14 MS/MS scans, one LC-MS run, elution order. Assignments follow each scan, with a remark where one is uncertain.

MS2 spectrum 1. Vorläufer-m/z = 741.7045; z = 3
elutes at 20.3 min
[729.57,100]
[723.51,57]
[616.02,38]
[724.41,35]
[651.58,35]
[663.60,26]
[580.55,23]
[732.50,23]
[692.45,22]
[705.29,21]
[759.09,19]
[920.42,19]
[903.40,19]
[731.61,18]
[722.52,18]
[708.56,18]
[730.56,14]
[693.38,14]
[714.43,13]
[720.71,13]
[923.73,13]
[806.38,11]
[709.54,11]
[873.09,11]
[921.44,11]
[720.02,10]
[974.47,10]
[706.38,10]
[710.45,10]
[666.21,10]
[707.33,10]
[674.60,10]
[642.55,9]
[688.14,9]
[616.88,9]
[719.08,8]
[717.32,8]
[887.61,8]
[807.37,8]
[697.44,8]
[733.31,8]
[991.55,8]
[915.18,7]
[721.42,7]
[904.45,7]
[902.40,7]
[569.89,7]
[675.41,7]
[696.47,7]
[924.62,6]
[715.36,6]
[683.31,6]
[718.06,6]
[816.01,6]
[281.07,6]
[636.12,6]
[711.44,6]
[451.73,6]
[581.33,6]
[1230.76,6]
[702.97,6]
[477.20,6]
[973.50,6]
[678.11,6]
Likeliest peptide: AATTTFGKPAAAAAANTNNTSNR with an M+2 precursor
Est. probability: 0.90
Molecular formula: C91H149N31O34
Source protein: RRM domain-containing protein (CHLRE_14g633400v5, A0A2K3CZ00)
Residues: 997-1019
Precursor neutral mass: 2222.092 Da (M+2 peak)
Peak identities:
  477.20 y4+
  580.55 b13++
  616.02 b14++
  642.55 b15-H2O++
  651.58 b15++
  705.29 y6+
  706.38 y6+ 13C
  708.56 b16++
  722.52 y15++
  759.09 b17++
  806.38 y7+
  816.01 b18++
  873.09 b19++
  902.40 y8-H2O+
  903.40 y8-NH3+
  904.45 y8-NH3+ 13C
  920.42 y8+
  921.44 y8+ 13C
  923.73 b20++
  973.50 y9-H2O+
  974.47 y9-NH3+
  991.55 y9+
  1230.76 b14+

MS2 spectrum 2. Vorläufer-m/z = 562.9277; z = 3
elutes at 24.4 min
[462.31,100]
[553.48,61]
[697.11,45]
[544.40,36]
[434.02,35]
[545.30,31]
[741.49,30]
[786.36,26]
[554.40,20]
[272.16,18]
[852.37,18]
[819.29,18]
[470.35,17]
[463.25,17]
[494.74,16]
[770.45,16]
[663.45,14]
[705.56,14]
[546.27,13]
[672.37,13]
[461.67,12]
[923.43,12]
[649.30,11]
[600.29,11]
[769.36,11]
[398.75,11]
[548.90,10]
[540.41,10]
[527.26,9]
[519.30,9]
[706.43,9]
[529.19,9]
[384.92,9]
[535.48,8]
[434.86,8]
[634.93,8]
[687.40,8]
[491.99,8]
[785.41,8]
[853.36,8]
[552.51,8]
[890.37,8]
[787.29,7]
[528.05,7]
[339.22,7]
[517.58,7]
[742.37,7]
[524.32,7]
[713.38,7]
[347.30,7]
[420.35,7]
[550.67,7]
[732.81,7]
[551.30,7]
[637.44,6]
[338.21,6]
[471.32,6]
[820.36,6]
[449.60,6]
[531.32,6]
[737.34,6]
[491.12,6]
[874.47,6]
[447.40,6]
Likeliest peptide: GFAHVHFANDNDVDK with an M+1 precursor
Est. probability: 0.99
Molecular formula: C74H104N22O24
Source protein: RRM domain-containing protein (CHLRE_10g466450v5, A0A2K3DC97)
Residues: 735-749
Precursor neutral mass: 1685.761 Da (M+1 peak)
Peak identities:
  398.75 b7++
  434.02 b8++
  494.74 y13+++
  519.30 y9++
  548.90 b10++
  637.44 y11++
  649.30 b6+
  663.45 b12++
  741.49 y13++
  770.45 b14++
  819.29 y7+
  820.36 y7+ 13C
  890.37 y8+

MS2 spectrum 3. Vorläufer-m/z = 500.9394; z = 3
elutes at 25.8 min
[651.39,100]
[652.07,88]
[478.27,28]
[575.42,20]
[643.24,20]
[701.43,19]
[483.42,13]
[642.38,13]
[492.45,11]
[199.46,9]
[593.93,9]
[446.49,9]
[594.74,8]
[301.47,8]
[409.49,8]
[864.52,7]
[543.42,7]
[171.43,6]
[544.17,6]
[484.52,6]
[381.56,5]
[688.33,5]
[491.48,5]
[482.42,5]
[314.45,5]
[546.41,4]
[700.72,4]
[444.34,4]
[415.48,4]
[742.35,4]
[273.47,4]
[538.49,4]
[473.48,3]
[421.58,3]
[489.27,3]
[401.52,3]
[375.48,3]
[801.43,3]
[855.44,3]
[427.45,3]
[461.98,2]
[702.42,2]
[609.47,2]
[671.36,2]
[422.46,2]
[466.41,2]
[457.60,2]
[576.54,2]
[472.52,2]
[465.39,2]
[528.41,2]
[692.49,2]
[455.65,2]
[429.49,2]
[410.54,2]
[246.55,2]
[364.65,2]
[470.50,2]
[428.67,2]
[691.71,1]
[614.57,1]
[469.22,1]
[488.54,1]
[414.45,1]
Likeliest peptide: VVDTMINTPRPTR with an M+1 precursor
Est. probability: 0.99
Molecular formula: C63H110N20O20S
Source protein: Pyruvate kinase (CHLRE_06g280950v5, A0A2K3DPM5)
Residues: 329-341
Precursor neutral mass: 1499.796 Da (M+1 peak)
Peak identities:
  478.27 y8++
  543.42 y9++
  546.41 b5+
  593.93 y10++
  642.38 y11-H2O++
  651.39 y11++

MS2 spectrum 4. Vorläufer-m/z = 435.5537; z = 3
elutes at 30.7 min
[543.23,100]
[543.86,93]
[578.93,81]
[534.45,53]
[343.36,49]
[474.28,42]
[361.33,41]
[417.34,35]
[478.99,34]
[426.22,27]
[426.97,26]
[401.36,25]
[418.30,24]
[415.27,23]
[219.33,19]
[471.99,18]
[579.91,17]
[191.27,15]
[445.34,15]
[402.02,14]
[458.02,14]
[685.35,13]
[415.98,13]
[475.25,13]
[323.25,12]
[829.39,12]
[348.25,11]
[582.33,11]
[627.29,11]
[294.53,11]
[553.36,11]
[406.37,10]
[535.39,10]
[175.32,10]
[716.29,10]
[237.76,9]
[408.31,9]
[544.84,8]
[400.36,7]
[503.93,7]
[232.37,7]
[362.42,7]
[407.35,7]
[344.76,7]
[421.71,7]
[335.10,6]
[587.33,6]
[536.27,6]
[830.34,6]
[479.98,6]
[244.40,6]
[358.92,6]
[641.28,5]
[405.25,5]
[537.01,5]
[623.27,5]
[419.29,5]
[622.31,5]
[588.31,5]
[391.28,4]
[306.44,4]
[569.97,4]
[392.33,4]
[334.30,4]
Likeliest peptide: FAEFNIHPNSK with an M+1 precursor
Est. probability: 0.99
Molecular formula: C60H86N16O17
Source protein: ATP-dependent RNA helicase (CHLRE_16g661900v5, A0A2K3CTK9)
Residues: 70-80
Precursor neutral mass: 1303.639 Da (M+1 peak)
Peak identities:
  405.25 y7++
  445.34 y4+
  478.99 y8++ or b8++
  534.45 y9-H2O++
  543.23 y9++
  578.93 y10++
  582.33 y5+

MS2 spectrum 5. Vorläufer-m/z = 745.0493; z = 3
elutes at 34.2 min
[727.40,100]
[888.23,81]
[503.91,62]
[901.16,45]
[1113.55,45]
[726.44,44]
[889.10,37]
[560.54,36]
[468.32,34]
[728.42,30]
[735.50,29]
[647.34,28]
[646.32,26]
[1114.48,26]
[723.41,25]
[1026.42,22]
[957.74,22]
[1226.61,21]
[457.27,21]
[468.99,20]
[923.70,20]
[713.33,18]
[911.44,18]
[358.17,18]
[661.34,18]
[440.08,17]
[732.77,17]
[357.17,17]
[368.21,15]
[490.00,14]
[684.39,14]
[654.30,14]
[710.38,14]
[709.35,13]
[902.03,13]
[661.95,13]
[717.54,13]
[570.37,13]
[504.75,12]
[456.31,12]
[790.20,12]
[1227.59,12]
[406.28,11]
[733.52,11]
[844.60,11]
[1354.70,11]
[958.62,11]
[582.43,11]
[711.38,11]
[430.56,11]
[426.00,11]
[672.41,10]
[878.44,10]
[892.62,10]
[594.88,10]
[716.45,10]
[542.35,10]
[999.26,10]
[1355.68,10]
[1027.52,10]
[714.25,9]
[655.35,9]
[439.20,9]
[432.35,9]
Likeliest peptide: LRAELASHGALSDSNYDITAK with an M+1 precursor
Est. probability: 0.99
Molecular formula: C95H154N28O34
Source protein: Uncharacterized protein (CHLRE_12g525150v5, A0A2K3D4C3)
Residues: 566-586
Precursor neutral mass: 2232.126 Da (M+1 peak)
Peak identities:
  432.35 y4+
  440.08 b8++
  456.31 y8++
  468.32 b9++
  503.91 b10++
  560.54 b11++
  654.30 b6+
  661.34 b13++
  710.38 y6+
  723.41 b7-H2O+
  790.20 y15++
  878.44 b8+
  901.16 b17++
  911.44 y8+
  957.74 b18++
  1026.42 y9+
  1027.52 y9+ 13C
  1113.55 y10+
  1114.48 y10+ 13C
  1226.61 y11+
  1227.59 y11+ 13C
  1354.70 y13+
  1355.68 y13+ 13C

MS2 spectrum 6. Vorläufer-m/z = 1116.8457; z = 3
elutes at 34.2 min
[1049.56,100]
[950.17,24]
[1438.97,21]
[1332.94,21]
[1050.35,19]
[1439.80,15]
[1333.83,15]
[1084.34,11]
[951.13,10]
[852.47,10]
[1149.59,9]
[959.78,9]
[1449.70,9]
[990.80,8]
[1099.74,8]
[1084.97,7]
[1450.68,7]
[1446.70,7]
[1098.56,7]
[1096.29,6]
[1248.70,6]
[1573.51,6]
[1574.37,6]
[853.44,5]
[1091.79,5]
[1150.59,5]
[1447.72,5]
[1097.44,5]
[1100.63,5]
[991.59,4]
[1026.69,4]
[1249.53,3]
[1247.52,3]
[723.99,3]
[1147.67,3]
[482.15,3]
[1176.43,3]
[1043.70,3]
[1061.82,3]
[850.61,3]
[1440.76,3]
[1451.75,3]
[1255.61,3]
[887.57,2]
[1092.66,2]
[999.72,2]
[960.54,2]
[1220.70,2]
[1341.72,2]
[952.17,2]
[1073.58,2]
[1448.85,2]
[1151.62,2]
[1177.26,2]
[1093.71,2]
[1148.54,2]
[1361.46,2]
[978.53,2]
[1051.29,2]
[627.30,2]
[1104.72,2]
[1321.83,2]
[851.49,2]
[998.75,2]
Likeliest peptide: TTPGDPDPEQKPGEPPEEPEAPAEPGAPEPER with an M+1 precursor
Est. probability: 0.90
Molecular formula: C143H215N37O56
Source protein: Uncharacterized protein (CHLRE_07g334600v5, A0A2K3DK36)
Residues: 42-73
Precursor neutral mass: 3347.515 Da (M+1 peak)
Peak identities:
  627.30 y5+
  723.99 y14++
  852.47 y8+
  853.44 y8+ 13C
  950.17 y18++
  959.78 y27+++
  1049.56 y30+++
  1099.74 b21++
  1149.59 y11+
  1150.59 y11+ 13C
  1220.70 y12+
  1248.70 b24++
  1332.94 y25++
  1438.97 y27++
  1446.70 y14+
  1447.72 y14+ 13C
  1449.70 b14+
  1450.68 b14+ 13C
  1573.51 y30++

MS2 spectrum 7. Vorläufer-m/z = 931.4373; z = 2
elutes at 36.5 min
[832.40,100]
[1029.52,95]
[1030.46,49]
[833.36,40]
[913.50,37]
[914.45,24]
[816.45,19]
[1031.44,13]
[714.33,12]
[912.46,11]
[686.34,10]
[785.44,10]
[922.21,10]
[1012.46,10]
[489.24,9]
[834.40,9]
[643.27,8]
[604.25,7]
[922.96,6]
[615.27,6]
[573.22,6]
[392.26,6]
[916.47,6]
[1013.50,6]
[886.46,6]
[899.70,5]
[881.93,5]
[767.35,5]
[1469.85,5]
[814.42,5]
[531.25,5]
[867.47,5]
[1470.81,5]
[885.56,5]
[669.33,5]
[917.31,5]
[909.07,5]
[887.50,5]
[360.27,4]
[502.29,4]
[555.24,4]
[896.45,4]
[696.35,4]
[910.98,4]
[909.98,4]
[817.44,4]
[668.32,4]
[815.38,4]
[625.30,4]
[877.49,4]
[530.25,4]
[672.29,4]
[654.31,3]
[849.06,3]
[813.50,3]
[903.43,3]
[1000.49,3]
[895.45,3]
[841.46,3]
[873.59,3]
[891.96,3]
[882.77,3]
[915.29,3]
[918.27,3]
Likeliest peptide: RAEAINVC[+57.0215]DPLTEGC[+57.0215]R with an M+1 precursor
Est. probability: 0.35
Close rivals: something unlisted [0.65]
Precursor neutral mass: 1860.860 Da (M+1 peak)
Peak identities:
  392.26 y3+
  814.42 y7-H2O+
  832.40 y7+
  833.36 y7+ 13C
  886.46 a8+
  896.45 b8-H2O+
  922.21 parent-H2O++
  1012.46 b9-NH3+
  1013.50 b9-NH3+ 13C
  1029.52 b9+
  1030.46 b9+ 13C
  1469.85 b13+
  1470.81 b13+ 13C

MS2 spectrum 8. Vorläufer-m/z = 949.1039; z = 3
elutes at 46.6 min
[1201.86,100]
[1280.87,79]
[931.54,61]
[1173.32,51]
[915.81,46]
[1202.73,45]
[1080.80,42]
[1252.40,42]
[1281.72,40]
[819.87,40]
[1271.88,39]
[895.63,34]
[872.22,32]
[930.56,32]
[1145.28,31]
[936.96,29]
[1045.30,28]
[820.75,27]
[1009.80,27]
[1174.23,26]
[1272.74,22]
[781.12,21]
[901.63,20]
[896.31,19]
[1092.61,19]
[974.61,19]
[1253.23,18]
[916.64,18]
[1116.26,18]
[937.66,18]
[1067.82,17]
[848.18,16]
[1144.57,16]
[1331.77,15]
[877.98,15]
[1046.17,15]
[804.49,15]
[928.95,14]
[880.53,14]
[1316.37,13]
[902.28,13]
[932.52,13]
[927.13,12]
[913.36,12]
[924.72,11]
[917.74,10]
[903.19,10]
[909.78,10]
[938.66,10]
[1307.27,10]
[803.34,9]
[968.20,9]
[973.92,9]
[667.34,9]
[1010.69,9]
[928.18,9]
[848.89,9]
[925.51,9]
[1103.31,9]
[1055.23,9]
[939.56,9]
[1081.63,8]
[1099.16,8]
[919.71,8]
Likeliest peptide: AAAAGTGGGAAAAAAEDWPDRLSC[+57.0215]GVDEAR with an M+1 precursor
Est. probability: 0.99
Molecular formula: C116H182N38O44S
Source protein: Uncharacterized protein (CHLRE_07g326100v5, A8IHS0)
Residues: 229-258
Precursor neutral mass: 2844.290 Da (M+1 peak)
Peak identities:
  880.53 b13-H2O+
  973.92 y17++
  1009.80 y18++
  1045.30 y19++
  1080.80 y20++
  1116.26 y21++
  1144.57 y22++ or y10-H2O+
  1173.32 y23++
  1201.86 y24++
  1252.40 y25++
  1280.87 y26++
  1316.37 y27++

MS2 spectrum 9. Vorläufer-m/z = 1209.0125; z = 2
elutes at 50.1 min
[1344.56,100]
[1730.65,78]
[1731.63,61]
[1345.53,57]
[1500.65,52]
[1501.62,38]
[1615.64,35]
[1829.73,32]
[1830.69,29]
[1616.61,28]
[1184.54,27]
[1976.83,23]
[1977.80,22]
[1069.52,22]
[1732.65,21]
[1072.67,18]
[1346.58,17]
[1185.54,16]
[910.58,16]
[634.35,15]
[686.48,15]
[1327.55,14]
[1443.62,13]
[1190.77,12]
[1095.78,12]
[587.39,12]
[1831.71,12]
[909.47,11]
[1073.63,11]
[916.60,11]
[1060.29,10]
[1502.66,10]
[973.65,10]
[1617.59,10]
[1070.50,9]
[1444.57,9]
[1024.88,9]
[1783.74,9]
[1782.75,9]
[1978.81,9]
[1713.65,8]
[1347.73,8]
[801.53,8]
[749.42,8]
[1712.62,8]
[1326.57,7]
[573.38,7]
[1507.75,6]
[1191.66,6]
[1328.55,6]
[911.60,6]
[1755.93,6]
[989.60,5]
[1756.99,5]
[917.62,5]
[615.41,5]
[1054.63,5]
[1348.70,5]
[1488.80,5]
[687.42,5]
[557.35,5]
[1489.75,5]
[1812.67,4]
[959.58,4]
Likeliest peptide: LLAAAFVDDGVC[+57.0215]DC[+57.0215]C[+57.0215]DGSDEVK with an M+1 precursor
Est. probability: 0.99
Molecular formula: C98H154N26O39S3
Source protein: Glucosidase 2 subunit beta (CHLRE_17g725350v5, A0A2K3CQK9)
Residues: 90-111
Precursor neutral mass: 2416.010 Da (M+1 peak)
Peak identities:
  587.39 b6+
  634.35 y6+
  686.48 b7+
  687.42 b7+ 13C
  749.42 y7+
  801.53 b8+
  909.47 y8+
  916.60 b9+
  917.62 b9+ 13C
  973.65 b10+
  1054.63 b11-H2O+
  1060.29 y19++
  1069.52 y9+
  1070.50 y9+ 13C
  1072.67 b11+
  1073.63 b11+ 13C
  1095.78 y20++
  1184.54 y10+
  1185.54 y10+ 13C
  1326.57 y11-H2O+
  1327.55 y11-NH3+
  1328.55 y11-NH3+ 13C
  1344.56 y11+
  1345.53 y11+ 13C
  1347.73 b13+
  1348.70 b13+ 13C
  1443.62 y12+
  1444.57 y12+ 13C
  1500.65 y13+
  1501.62 y13+ 13C
  1507.75 b14+
  1615.64 y14+
  1616.61 y14+ 13C
  1712.62 y15-H2O+
  1730.65 y15+
  1731.63 y15+ 13C
  1782.75 b16+
  1783.74 b16+ 13C
  1812.67 y16-NH3+
  1829.73 y16+
  1830.69 y16+ 13C
  1976.83 y17+
  1977.80 y17+ 13C

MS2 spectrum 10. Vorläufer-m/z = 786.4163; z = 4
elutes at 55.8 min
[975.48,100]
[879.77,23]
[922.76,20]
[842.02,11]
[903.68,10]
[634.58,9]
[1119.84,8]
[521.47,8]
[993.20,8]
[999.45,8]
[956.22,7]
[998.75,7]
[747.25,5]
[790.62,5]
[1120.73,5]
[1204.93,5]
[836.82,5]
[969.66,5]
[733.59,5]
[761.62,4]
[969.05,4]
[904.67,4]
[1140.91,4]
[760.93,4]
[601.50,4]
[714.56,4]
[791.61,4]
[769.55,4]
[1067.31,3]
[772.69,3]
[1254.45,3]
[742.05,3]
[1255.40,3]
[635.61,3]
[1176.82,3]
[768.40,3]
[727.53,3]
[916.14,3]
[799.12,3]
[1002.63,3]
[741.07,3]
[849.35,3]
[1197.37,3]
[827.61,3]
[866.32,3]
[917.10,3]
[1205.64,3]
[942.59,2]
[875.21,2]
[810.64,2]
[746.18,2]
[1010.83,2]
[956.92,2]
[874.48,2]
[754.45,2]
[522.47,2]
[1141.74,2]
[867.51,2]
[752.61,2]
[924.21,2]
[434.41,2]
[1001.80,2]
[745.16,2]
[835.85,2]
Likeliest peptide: FAGTELELGGAEHVLLKEEDVIGVLSASEK with an M+2 precursor
Est. probability: 0.90
Molecular formula: C139H226N34O48
Source protein: 20 kDa chaperonin, chloroplastic (CHLRE_08g358562v5, A0A2K3DG79)
Residues: 90-119
Precursor neutral mass: 3141.636 Da (M+2 peak)
Peak identities:
  434.41 y4+
  521.47 y5+
  522.47 y5+ 13C
  601.50 b6-H2O+
  634.58 y6+
  635.61 y6+ 13C
  733.59 y7+
  790.62 y8+
  903.68 y9+
  904.67 y9+ 13C
  1119.84 b21++
  1140.91 y22++
  1197.37 y23++
  1204.93 b23++
  1254.45 b24++

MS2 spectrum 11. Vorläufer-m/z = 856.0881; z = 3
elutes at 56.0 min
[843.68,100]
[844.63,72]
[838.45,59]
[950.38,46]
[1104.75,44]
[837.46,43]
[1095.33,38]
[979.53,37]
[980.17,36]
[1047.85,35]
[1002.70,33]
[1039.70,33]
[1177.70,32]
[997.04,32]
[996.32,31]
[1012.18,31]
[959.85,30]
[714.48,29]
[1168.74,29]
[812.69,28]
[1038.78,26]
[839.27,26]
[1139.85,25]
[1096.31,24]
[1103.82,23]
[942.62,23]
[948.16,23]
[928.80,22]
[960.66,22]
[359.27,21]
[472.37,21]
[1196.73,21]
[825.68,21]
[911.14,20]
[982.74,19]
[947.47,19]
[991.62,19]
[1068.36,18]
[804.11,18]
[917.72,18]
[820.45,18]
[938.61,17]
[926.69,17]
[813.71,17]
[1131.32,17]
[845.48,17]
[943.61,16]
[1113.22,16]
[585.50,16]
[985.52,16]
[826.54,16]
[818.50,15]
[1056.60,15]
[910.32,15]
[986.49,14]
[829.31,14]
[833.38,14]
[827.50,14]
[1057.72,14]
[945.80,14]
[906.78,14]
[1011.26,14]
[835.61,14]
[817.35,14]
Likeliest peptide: QTVPHYYLTMDC[+57.0215]NVEELLALR with an M+1 precursor
Est. probability: 0.80
Close rivals: QTVPHYYLTMDC[+57.0215]N[+0.9840]VEELLALR [0.15]
The extra dalton could be deamidation or an isotope peak.
Source protein: Acetyltransferase component of pyruvate dehydrogenase complex (CHLRE_09g386735v5, A0A2K3DCF4)
Residues: 407-427
Precursor neutral mass: 2565.242 Da (M+1 peak)
Peak identities (top candidate):
  359.27 y3+
  472.37 y4+
  585.50 y5+
  714.48 y6+ or y17+++
  812.69 b13++
  825.68 y7-H2O+
  843.68 y7+
  917.72 b15-H2O++
  926.69 b15++
  942.62 y8+
  943.61 y8+ 13C
  1002.70 b8+
  1038.78 y9-H2O+ or b17-H2O++
  1047.85 b17++
  1056.60 y9+
  1095.33 b18-H2O++
  1103.82 b9+
  1139.85 b19++
  1168.74 y19++

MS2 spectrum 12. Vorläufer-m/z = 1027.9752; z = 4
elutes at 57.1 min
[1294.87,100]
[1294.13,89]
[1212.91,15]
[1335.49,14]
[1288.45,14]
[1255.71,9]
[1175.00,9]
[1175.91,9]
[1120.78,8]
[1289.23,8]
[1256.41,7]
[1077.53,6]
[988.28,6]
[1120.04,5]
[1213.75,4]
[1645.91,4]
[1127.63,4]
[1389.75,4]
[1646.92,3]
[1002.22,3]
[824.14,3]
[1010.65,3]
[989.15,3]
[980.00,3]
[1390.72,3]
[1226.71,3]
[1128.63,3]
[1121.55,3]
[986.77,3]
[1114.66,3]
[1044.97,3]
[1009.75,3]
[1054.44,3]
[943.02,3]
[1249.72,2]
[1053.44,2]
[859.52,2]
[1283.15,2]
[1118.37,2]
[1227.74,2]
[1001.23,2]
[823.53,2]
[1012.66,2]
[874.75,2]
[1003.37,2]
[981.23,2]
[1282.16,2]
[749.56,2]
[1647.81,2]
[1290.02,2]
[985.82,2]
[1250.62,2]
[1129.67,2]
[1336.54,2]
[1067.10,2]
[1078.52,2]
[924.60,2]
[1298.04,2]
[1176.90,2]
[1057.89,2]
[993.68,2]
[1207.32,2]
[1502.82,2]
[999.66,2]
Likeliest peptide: NIDENYEAAMEHNPENFIQVNMLYVDMEVNGVHVK with an M+3 precursor
Est. probability: 0.50
Close rivals: NIDENYEAAMEHNPENFIQVN[+0.9840]MLYVDMEVNGVHVK with an M+2 precursor [0.15]; NIDENYEAAMEHNPENFIQVNMLYVDMEVN[+0.9840]GVHVK with an M+2 precursor [0.10]; something unlisted [0.25]
The extra dalton could be deamidation or an isotope peak.
Precursor neutral mass: 4107.872 Da (M+3 peak)
Peak identities (top candidate):
  988.28 y17++
  1012.66 y9+
  1127.63 y10+
  1128.63 y10+ 13C
  1175.00 y20++
  1226.71 y11+
  1227.74 y11+ 13C
  1255.71 y32+++
  1288.45 y22++
  1389.75 y12+
  1390.72 y12+ 13C

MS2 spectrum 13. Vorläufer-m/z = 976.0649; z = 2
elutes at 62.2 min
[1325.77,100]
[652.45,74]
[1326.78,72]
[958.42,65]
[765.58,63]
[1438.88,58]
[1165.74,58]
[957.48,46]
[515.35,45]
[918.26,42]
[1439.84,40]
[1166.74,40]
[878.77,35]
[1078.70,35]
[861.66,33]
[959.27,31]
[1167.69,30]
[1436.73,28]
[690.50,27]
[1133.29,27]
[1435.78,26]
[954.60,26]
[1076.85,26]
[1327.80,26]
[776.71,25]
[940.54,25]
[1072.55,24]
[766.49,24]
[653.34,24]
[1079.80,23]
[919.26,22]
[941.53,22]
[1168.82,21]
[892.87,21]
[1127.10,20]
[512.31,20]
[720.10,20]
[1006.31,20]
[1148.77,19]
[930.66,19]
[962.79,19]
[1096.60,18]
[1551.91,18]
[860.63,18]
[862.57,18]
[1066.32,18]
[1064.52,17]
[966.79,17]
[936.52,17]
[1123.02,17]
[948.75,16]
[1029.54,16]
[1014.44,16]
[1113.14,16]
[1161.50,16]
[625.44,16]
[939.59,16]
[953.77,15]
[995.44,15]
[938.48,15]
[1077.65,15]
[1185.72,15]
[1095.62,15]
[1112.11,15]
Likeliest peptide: DLGLLLC[+57.0215]SVTLLHGLVAR with an M+1 precursor
Est. probability: 0.99
Molecular formula: C87H152N24O24S
Source protein: Clathrin adaptor alpha/beta/gamma-adaptin appendage Ig-like subdomain domain-containing protein (CHLRE_12g488850v5, A0A2K3D282)
Residues: 201-218
Precursor neutral mass: 1950.115 Da (M+1 peak)
Peak identities:
  512.31 b5+
  515.35 y5+
  625.44 b6+
  652.45 y6+
  653.34 y6+ 13C
  720.10 y13++
  765.58 y7+
  766.49 y7+ 13C
  776.71 y14++
  860.63 y8-H2O+
  861.66 y16++
  878.77 y8+
  918.26 y17++
  966.79 parent-H2O++
  1072.55 b10+
  1078.70 y10+
  1079.80 y10+ 13C
  1165.74 y11+
  1166.74 y11+ 13C
  1185.72 b11+
  1325.77 y12+
  1326.78 y12+ 13C
  1435.78 b13+
  1436.73 b13+ 13C
  1438.88 y13+
  1439.84 y13+ 13C
  1551.91 y14+

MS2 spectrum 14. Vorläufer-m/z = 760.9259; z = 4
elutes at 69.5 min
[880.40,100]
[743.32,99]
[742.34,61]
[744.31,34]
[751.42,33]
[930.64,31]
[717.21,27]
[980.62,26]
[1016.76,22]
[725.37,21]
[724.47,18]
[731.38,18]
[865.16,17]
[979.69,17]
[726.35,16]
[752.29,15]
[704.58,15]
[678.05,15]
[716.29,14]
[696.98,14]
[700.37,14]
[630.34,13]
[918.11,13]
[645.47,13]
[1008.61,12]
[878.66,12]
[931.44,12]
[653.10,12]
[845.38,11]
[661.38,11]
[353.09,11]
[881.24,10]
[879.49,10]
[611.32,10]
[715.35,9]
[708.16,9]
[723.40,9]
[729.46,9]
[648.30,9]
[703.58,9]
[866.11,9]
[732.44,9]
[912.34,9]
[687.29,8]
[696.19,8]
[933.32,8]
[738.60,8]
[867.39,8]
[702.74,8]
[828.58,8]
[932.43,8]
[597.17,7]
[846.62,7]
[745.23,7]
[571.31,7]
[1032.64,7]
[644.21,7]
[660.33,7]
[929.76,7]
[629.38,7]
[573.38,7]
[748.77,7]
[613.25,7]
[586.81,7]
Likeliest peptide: VAFATEKPALIYSSIELVVYNTGATLIR with an M+1 precursor
Est. probability: 0.90
Molecular formula: C141H227N33O41
Source protein: Vegetative cell wall protein gp1 (GP1, Q9FPQ6)
Residues: 460-487
Precursor neutral mass: 3039.674 Da (M+1 peak)
Peak identities:
  571.31 b11++
  573.38 y5+
  613.25 y6-NH3+
  630.34 y6+
  653.10 b12++
  660.33 y12++
  731.38 y7+
  732.44 y7+ 13C
  845.38 y8+
  1008.61 y9+
  1016.76 b19++

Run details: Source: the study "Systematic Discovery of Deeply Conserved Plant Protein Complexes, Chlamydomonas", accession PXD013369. Species: Chlamydomonas reinhardtii. Experimental condition: run type: fraction series; material: whole cells; fraction: 50. The peptides come from proteins digested with trypsin. Frag. method: CID. Expect fragment mass errors of up to 0.5 m/z.